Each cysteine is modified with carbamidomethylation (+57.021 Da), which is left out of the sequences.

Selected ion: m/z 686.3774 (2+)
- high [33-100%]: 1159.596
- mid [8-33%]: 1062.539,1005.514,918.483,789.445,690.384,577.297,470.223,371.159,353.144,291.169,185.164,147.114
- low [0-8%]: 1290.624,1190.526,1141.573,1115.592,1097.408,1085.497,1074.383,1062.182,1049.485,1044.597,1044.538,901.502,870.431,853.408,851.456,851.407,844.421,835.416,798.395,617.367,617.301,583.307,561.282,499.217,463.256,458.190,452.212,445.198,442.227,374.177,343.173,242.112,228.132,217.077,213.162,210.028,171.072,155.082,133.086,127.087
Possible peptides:
1. VIPGSEVINTASGK (0.99)
PTMs: none
Molecular formula: C59H102N16O21
Monoisotopic mass: 1370.7405 Da
Precursor mass error: -0.2 ppm
Explained intensity: 73%
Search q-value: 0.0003
Protein: Transferase At4g12130, mitochondrial (LOC101510163, A0A1S2YAJ9)
Position in protein: 329-342
Measured neutral mass: 1370.740 Da
Fragment matches: 127.09 int. PG-CO, 147.11 y1+, 155.08 int. PG, 185.16 a2+, 213.16 b2+, 242.11 int. PGS, 291.17 y3+, 371.16 int. PGSE, 463.26 y5+, 470.22 int. PGSEV, 577.30 y6+, 583.31 b6+, 690.38 y7+, 789.45 y8+, 918.48 y9+, 1005.51 y10+, 1044.54 y11-H2O+, 1062.54 y11+, 1141.57 y12-H2O+, 1159.60 y12+

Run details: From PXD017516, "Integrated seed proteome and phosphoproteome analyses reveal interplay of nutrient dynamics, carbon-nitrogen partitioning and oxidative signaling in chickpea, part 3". The sample was obtained from Cicer arietinum. The sample: material: seed; extract: TiO2 phosphopeptide enrichment. The protein sample was treated with trypsin for digestion. Measurements were performed with TripleTOF 6600 as the instrument.